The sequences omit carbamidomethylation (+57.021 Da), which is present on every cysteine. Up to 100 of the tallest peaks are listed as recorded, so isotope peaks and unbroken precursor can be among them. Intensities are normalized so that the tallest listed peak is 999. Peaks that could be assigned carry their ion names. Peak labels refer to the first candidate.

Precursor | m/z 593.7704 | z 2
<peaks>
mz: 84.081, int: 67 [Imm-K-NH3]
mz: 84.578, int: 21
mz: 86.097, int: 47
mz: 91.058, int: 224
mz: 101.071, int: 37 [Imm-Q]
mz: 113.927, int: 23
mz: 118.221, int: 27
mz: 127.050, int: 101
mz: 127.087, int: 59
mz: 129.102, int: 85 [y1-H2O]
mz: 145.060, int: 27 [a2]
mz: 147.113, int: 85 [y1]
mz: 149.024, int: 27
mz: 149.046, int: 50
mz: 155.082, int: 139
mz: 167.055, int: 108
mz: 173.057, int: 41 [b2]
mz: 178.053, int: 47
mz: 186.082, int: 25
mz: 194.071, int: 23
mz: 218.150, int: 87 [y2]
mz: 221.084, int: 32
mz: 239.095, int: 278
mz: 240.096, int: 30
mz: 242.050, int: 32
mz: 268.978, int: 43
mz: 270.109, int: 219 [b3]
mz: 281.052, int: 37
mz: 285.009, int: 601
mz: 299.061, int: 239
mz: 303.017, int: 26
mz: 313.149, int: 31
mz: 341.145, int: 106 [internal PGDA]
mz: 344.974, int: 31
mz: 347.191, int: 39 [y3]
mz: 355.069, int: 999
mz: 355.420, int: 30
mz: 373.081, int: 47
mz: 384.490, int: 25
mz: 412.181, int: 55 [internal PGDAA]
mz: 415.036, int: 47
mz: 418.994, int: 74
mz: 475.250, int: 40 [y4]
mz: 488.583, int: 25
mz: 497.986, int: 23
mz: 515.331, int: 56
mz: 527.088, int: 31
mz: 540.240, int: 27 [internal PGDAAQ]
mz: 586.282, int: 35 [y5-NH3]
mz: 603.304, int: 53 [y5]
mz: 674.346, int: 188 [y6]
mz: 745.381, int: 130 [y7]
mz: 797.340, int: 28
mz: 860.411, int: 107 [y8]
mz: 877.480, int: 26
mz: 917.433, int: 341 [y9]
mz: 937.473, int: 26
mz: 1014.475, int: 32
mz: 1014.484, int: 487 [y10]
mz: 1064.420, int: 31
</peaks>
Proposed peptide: GDPGDAAQQEAK
Estimated confidence: 99%
PTMs: none
Calculated mass: 1185.5262 Da
Precursor error: +0.0 ppm
Explained intensity: 37%
Bonds covered: 10 of 11
Source protein: Programmed cell death protein 5 (Pdcd5, P56812)
Location: 22-33
Taxon: Mus musculus
Peptide ends: one end was not made by the enzyme
Order taken from the database: G1-D2

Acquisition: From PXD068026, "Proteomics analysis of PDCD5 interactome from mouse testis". Sample from Mus musculus. The sample: material: testis; genotype: wild type; extract: PDCD5 immunoprecipitate. The enzyme used for digestion was trypsin. Data were collected on Q Exactive Plus. Processing: isotope clusters collapsed and converted to charge 1; other peaks left as measured.